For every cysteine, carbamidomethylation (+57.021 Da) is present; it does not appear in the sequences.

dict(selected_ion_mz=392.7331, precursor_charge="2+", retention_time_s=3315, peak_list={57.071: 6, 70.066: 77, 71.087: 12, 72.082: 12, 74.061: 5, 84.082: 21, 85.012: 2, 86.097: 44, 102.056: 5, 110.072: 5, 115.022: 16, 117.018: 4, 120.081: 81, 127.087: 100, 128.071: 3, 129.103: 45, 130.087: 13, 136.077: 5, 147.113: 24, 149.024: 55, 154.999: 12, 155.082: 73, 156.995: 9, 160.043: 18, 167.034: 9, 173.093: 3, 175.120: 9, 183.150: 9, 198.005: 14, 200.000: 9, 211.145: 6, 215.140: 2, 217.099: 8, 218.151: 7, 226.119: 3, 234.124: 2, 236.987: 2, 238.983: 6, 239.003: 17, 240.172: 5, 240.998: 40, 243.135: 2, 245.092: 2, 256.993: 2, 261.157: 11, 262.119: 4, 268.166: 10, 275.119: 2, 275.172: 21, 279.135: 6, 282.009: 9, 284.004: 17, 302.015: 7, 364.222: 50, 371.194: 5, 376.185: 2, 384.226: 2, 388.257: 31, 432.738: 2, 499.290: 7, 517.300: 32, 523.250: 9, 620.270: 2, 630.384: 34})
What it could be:
1) GPLELGAK	near certain, 99%
Formula: C35H61N9O11
Precursor mass error: +3.3 ppm
Matched intensity: 58%
Backbone bonds with an ion: 7 of 7
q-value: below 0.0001
Protein match: AsmA domain-containing protein (PA5146, Q9HU38)
Position in protein: 695-702
Protein's organism: Pseudomonas aeruginosa
Precursor neutral mass: 783.452 Da
Order not shown by the fragments: none
Peak assignments:
147.113,y1
218.151,y2
275.172,y3
388.257,y4
517.300,y5
630.384,y6
364.222,y7++
155.082,b2
268.166,b3
129.103,y1-H2O
130.087,y1-NH3
499.290,y5-H2O
127.087,a2
240.172,a3
183.150,PL-CO internal
211.145,PL internal
215.140,LE-CO internal
243.135,LE internal
371.194,ELGA internal
70.066,imm. P
84.082,imm. K-NH3
86.097,imm. L/I
102.056,imm. E

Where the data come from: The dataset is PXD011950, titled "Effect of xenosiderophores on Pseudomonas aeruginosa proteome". Sample species: Pseudomonas aeruginosa PAO1. Experimental condition: strain: PAO1; material: cell lysate; medium: iron-starvation medium. Digestion protease: trypsin. Instrument = Q Exactive.